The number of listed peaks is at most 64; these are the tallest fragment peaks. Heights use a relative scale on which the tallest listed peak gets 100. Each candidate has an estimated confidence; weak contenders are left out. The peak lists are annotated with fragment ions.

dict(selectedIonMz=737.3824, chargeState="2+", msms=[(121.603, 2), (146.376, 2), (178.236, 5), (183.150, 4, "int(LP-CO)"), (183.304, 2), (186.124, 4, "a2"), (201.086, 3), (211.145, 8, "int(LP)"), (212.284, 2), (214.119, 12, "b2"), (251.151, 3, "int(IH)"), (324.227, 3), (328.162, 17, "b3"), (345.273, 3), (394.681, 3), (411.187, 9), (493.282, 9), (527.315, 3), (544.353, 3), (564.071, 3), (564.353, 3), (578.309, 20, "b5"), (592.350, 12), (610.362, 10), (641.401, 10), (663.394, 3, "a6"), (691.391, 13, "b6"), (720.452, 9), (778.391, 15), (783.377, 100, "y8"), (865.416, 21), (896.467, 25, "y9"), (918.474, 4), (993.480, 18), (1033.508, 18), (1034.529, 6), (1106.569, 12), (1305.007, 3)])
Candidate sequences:
- NVNIHLPGPGGNER (prob. 90%)
Theoretical neutral mass: 1472.7484 Da; Error: +1.2 ppm; Matched intensity: 52%; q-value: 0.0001; Protein: Lariat debranching enzyme isoform X1 (LOC113501358, A0A7E5WC40)

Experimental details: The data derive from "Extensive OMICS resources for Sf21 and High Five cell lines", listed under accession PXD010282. Organisms in this study: Spodoptera frugiperda and Trichoplusia ni. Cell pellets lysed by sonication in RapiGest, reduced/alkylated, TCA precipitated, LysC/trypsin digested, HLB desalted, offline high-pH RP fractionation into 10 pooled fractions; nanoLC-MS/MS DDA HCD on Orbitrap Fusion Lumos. Experimental condition: strain: High Five; material: cells; extract: tryptic peptides, high pH reversed-phase prefractionated; method: MaxQuant Andromeda peak list, HCD FTMS. Proteins were proteolysed with trypsin. The software merged each recognised isotope cluster into one peak at charge 1.